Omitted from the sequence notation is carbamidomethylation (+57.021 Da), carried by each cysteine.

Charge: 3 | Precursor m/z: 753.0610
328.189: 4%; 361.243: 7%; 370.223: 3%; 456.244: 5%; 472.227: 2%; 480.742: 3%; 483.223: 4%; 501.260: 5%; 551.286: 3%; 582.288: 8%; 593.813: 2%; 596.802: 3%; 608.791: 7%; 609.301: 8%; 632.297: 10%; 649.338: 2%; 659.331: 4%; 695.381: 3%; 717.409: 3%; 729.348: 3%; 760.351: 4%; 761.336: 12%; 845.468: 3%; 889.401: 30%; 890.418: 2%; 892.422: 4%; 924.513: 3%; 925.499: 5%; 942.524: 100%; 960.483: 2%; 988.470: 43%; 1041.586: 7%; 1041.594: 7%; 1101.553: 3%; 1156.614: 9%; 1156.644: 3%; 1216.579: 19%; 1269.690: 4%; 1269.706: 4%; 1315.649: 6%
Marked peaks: [(361.243, "y3 +ITK"), (717.409, "y6 +QEV"), (845.468, "y7 +Q"), (942.524, "y8 +P"), (1041.594, "y9 +V"), (1156.614, "y10 +D"), (1269.706, "y11 +L"), (370.223, "b3 +RVN"), (501.260, "b4 +M"), (632.297, "b5 +M"), (761.336, "b6 +E"), (889.401, "b7 +Q"), (988.470, "b8 +V"), (1101.553, "b9 +L"), (551.286, "b9 2+"), (1216.579, "b10 +D"), (608.791, "b10 2+"), (1315.649, "b11 +V"), (924.513, "y8-H2O"), (925.499, "y8-NH3"), (890.418, "b15-H2O 2+"), (328.189, "internal VLD"), (456.244, "internal QVLD"), (582.288, "internal PQQEV")]
Proposed sequence: RVNMMEQVLDVPQQEVITK
Confidence in the match: confident, 99%
Modifications: none
Formula: C96H165N27O31S2
Monoisotopic mass: 2256.1606 Da
Mass error: +0.2 ppm
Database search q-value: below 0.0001
Source protein: Protein QmcA (CCNA_03485, A0A0H3CDE5)
Residues: 59-77
Measured neutral mass: 2256.161 Da
Order not fixed by the main ion series: R1-N3, Q14-V16, I17-K19

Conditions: The material is from Caulobacter vibrioides NA1000. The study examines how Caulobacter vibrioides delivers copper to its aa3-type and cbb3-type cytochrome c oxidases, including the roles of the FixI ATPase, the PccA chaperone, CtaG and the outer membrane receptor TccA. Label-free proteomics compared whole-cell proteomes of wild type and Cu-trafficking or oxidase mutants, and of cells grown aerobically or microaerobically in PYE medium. The sample: strain: NA1000; material: whole cells. Digestion of the proteins employed trypsin. Note that the instrument was timsTOF Pro.